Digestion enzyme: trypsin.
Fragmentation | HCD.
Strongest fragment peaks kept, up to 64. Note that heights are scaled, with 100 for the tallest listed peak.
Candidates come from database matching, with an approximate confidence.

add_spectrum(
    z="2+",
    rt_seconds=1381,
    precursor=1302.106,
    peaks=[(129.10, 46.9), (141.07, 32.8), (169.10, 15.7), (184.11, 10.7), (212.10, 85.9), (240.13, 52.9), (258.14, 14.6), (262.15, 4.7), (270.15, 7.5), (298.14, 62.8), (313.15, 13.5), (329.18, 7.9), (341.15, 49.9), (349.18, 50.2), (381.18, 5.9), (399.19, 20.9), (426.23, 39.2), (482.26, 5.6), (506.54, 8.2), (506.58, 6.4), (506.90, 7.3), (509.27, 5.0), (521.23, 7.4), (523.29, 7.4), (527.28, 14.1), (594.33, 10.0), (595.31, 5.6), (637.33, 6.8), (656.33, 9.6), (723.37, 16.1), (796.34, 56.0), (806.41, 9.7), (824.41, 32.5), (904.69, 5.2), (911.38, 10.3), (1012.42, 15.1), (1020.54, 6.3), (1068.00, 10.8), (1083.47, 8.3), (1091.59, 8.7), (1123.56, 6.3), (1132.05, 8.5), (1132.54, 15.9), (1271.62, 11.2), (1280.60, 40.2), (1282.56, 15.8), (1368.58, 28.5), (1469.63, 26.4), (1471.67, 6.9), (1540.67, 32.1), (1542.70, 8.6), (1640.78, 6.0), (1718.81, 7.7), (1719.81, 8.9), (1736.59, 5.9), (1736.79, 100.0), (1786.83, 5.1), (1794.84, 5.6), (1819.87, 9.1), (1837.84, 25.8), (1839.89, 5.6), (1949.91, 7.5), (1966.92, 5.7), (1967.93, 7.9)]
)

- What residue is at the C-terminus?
  Arginine, R.

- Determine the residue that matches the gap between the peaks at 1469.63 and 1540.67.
  The residue matching the gap of 71.04 is alanine (A), residue mass 71.04.

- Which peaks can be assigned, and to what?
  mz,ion
262.15,y2 +SR
349.18,y3 +S
521.23,y5 +GD
796.34,y8 +STS
1012.42,y10 +TD
1368.58,y14
1469.63,y15 +T
1540.67,y16 +A
1736.79,y18 +PV
1837.84,y19 +T
1068.00,y22^2+ +PAE
141.07,b1 +(carb)-P
212.10,b2 +A
341.15,b3 +E
637.33,b6 +KPA
184.11,a2
313.15,a3
169.10,PA internal
240.13,EK-H2O internal
258.14,EK internal
270.15,PTA internal
298.14,PAE internal
329.18,AEK internal
399.19,PAET internal
426.23,AEKP internal
595.31,PAETPV internal

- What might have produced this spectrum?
  (carb)-PAEKPAETPVATSPTATDSTSGDSSR
Probability: 99%

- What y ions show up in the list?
  y2, y3, y5, y8, y10, y14, y15, y16, y18, y19 and y22.